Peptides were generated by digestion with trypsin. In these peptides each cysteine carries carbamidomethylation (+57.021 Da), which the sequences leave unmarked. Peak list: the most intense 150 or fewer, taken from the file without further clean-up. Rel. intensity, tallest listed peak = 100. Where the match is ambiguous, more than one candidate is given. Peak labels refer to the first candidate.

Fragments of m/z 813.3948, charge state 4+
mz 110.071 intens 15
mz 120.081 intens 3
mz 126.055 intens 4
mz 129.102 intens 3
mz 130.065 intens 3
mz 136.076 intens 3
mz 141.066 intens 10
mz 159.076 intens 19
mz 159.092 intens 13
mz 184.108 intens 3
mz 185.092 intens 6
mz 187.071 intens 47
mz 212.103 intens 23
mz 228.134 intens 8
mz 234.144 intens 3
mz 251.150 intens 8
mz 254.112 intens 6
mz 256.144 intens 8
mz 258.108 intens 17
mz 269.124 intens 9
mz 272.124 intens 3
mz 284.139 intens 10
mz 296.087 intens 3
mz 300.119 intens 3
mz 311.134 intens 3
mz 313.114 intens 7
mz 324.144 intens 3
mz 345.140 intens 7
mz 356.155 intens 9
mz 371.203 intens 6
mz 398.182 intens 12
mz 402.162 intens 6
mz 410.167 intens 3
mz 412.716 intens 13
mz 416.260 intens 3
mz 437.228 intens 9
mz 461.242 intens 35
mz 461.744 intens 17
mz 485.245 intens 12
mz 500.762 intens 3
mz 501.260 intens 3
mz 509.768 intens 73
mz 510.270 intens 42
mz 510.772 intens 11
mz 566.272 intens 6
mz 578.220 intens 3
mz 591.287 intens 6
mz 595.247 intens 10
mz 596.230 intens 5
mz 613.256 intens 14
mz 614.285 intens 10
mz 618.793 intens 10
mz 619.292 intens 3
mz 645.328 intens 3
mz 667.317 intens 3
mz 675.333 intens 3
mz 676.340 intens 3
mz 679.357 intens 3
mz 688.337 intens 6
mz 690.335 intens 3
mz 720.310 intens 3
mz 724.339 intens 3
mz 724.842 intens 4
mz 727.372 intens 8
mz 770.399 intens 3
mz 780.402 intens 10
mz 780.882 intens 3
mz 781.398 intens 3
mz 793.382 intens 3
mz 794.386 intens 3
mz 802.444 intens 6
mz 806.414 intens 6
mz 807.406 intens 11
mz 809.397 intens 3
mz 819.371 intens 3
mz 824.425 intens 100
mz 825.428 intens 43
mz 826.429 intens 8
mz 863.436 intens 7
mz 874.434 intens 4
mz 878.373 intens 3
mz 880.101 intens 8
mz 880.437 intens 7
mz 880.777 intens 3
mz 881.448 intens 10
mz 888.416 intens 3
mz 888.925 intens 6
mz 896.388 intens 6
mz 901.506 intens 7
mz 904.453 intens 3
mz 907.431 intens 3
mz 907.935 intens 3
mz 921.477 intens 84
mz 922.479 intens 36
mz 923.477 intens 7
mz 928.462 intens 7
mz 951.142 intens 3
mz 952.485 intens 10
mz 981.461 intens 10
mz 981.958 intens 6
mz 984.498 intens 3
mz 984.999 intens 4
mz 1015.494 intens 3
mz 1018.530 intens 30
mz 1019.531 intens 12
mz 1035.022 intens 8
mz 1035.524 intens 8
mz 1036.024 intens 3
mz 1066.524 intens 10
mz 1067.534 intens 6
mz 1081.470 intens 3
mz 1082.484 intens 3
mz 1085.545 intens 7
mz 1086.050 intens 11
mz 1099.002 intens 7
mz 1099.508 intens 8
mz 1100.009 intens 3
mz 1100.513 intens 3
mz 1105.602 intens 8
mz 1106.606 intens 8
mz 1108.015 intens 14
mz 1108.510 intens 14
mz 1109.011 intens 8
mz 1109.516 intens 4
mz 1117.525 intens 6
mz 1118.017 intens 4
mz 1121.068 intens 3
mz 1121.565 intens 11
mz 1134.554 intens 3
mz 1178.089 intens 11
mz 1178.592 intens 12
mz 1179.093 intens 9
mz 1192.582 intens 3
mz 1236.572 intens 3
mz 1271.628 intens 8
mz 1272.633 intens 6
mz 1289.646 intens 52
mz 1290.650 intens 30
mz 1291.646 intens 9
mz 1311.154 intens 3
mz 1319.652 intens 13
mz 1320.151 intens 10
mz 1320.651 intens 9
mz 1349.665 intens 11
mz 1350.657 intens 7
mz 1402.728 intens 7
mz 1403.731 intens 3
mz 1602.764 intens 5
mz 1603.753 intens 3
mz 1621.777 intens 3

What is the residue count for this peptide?
Length: 30 residues.

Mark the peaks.
110.071 = imm. H, 129.102 = y1-H2O, 159.076 = a2, 159.092 = imm. W, 184.108 = int. PN-CO, 185.092 = int. PS, 187.071 = b2, 212.103 = int. PN, 234.144 = y2, 251.150 = int. HL, 254.112 = int. PSS-H2O, 256.144 = int. PW-CO, 258.108 = b3, 269.124 = int. GPN, 272.124 = int. PSS, 284.139 = int. PW, 324.144 = int. WH, 345.140 = b4, 356.155 = int. SGPN, 371.203 = y3, 398.182 = int. NPW, 402.162 = b5, 412.716 = y7++, 437.228 = int. WHL, 461.242 = y8++, 461.744 = y8++ isotope, 485.245 = y4, 500.762 = y9-H2O++, 501.260 = y9-H2O++ isotope, 509.768 = y9++, 510.270 = y9++ isotope, 510.772 = y9++ 2nd isotope, 566.272 = int. LEWH, 591.287 = int. PLENH, 595.247 = b7-H2O, 596.230 = b7-NH3, 613.256 = b7, 614.285 = y5, 645.328 = y12++, 688.337 = int. PPLENH, 727.372 = y6, 770.399 = y14++, 806.414 = y7-H2O, 824.425 = y7, 825.428 = y7 isotope, 826.429 = y7 2nd isotope, 863.436 = y15++, 878.373 = b9-H2O, 880.101 = y23+++, 880.437 = y23+++ isotope, 880.777 = y23+++ 2nd isotope, 896.388 = b9, 904.453 = y8-NH3, 921.477 = y8, 922.479 = y8 isotope, 923.477 = y8 2nd isotope, 981.461 = b18++, 981.958 = b18++ isotope, 984.498 = y17++, 984.999 = y17++ isotope, 1018.530 = y9, 1019.531 = y9 isotope, 1035.022 = y18++, 1035.524 = y18++ isotope, 1036.024 = y18++ 2nd isotope, 1081.470 = b11, 1085.545 = y19++, 1086.050 = y19++ isotope, 1108.015 = b21-H2O++, 1108.510 = b21-H2O++ isotope, 1109.011 = b21-H2O++ 2nd isotope, 1109.516 = b21-H2O++ 3rd isotope, 1121.068 = y20++, 1178.089 = y21++, 1178.592 = y21++ isotope, 1179.093 = y21++ 2nd isotope, 1271.628 = y12-H2O, 1272.633 = y12-H2O isotope, 1289.646 = y12, 1290.650 = y12 isotope, 1291.646 = y12 2nd isotope, 1319.652 = y23++, 1320.151 = y23++ isotope, 1320.651 = y23++ 2nd isotope, 1402.728 = y13, 1403.731 = y13 isotope

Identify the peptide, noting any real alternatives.
1. GEASGPNPWNATTLEWHLPSSPPPLENHSK	99%